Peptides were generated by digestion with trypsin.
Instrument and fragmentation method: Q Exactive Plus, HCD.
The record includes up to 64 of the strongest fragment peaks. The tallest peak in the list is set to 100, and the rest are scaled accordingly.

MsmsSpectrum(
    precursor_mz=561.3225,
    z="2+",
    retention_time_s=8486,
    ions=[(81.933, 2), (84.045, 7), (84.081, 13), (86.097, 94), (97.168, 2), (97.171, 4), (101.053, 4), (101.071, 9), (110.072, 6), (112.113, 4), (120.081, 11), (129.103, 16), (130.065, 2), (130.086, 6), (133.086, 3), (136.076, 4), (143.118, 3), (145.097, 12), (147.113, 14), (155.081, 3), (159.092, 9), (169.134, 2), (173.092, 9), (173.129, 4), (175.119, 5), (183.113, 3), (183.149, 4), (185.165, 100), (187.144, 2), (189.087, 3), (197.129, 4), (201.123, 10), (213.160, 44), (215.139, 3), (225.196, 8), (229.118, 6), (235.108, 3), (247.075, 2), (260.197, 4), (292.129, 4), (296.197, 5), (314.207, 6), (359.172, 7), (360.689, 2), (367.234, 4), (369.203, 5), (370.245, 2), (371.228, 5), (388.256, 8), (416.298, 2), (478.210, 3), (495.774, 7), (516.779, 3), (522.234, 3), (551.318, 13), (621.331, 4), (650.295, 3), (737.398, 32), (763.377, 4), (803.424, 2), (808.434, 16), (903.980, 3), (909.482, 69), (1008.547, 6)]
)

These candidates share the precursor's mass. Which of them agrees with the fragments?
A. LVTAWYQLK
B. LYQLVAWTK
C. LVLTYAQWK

Best fit: A
Count of matched b and y ions: 11 for A, 2 for B and 4 for C.

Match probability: 99%
Peak assignments: 185.165 (a2), 86.097 (immonium L/I), 909.482 (y7), 213.160 (b2), 737.398 (y5), 129.103 (y1-H2O), 808.434 (y6), 147.113 (y1), 551.318 (y4), 84.081 (immonium K-NH3), 145.097 (internal TA-CO), 201.123 (internal VT), 173.092 (internal TA), 159.092 (immonium W), 101.071 (immonium Q), 388.256 (y3), 84.045 (immonium Q-NH3), 359.172 (internal TAW), 495.774 (y8-H2O++), 1008.547 (y8), 314.207 (b3), 130.086 (y1-NH3), 296.197 (b3-H2O), 371.228 (y3-NH3), 369.203 (y5++), 136.076 (immonium Y), 260.197 (y2), 173.129 (internal VT-CO), 292.129 (internal YQ), 367.234 (b4-H2O), 183.113 (internal VT-H2O), 522.234 (internal TAWY), 478.210 (internal WYQ), 155.081 (internal TA-H2O), 370.245 (y3-H2O), 360.689 (y5-NH3++)